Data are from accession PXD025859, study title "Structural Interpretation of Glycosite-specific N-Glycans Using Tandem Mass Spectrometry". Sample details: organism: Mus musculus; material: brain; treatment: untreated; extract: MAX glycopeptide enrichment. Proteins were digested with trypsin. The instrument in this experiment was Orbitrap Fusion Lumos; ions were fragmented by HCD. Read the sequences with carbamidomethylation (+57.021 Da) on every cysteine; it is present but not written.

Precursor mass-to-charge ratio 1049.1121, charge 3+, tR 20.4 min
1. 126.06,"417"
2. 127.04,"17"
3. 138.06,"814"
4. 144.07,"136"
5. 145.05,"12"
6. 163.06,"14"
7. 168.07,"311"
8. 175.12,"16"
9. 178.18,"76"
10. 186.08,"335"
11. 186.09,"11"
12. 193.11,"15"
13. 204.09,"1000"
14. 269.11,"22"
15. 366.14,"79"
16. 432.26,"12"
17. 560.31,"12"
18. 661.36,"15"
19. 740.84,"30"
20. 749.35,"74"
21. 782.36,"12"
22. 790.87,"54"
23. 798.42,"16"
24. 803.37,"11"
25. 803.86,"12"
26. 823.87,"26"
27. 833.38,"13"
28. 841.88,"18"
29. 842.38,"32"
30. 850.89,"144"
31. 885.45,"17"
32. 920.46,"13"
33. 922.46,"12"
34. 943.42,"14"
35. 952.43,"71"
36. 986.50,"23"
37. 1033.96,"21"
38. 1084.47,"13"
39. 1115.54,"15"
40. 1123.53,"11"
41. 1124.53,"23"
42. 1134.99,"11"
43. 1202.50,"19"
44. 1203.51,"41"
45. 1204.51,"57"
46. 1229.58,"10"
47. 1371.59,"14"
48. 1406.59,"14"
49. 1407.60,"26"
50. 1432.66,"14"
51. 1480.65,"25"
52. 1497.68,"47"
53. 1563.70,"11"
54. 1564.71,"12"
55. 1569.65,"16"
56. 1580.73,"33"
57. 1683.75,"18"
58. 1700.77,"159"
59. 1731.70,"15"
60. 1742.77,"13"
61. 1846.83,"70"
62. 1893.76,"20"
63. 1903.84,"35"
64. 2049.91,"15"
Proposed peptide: HMNETSHTQGSLR, glycosylated (about 1648 Da of glycan, composition uncertain)
P(correct): 0.90
Lower-ranked matches: none close
Identified fragments:
1. 126.06,"417" (unassigned)
2. 127.04,"17" (unassigned)
3. 138.06,"814" (oxonium HexNAc fragment)
4. 144.07,"136" (oxonium HexNAc fragment)
5. 145.05,"12" (unassigned)
6. 163.06,"14" (unassigned)
7. 168.07,"311" (oxonium HexNAc-2H2O)
8. 175.12,"16" (y1)
9. 178.18,"76" (unassigned)
10. 186.08,"335" (oxonium HexNAc-H2O)
11. 186.09,"11" (internal-QG)
12. 193.11,"15" (unassigned)
13. 204.09,"1000" (oxonium HexNAc)
14. 269.11,"22" (b2)
15. 366.14,"79" (oxonium HexHexNAc)
16. 432.26,"12" (y4)
17. 560.31,"12" (y5)
18. 661.36,"15" (y6)
19. 740.84,"30" (unassigned)
20. 749.35,"74" (Y0 2+)
21. 782.36,"12" (unassigned)
22. 790.87,"54" (unassigned)
23. 798.42,"16" (y7)
24. 803.37,"11" (unassigned)
25. 803.86,"12" (unassigned)
26. 823.87,"26" (unassigned)
27. 833.38,"13" (unassigned)
28. 841.88,"18" (unassigned)
29. 842.38,"32" (unassigned)
30. 850.89,"144" (Y1 2+)
31. 885.45,"17" (y8)
32. 920.46,"13" (unassigned)
33. 922.46,"12" (unassigned)
34. 943.42,"14" (unassigned)
35. 952.43,"71" (Y2 2+)
36. 986.50,"23" (y9)
37. 1033.96,"21" (unassigned)
38. 1084.47,"13" (unassigned)
39. 1115.54,"15" (y10)
40. 1123.53,"11" (unassigned)
41. 1124.53,"23" (unassigned)
42. 1134.99,"11" (unassigned)
43. 1202.50,"19" (unassigned)
44. 1203.51,"41" (unassigned)
45. 1204.51,"57" (unassigned)
46. 1229.58,"10" (y11)
47. 1371.59,"14" (unassigned)
48. 1406.59,"14" (unassigned)
49. 1407.60,"26" (unassigned)
50. 1432.66,"14" (unassigned)
51. 1480.65,"25" (unassigned)
52. 1497.68,"47" (Y0)
53. 1563.70,"11" (unassigned)
54. 1564.71,"12" (unassigned)
55. 1569.65,"16" (unassigned)
56. 1580.73,"33" (unassigned)
57. 1683.75,"18" (unassigned)
58. 1700.77,"159" (Y1)
59. 1731.70,"15" (unassigned)
60. 1742.77,"13" (unassigned)
61. 1846.83,"70" (Y1+Fuc)
62. 1893.76,"20" (unassigned)
63. 1903.84,"35" (Y2)
64. 2049.91,"15" (Y2+Fuc)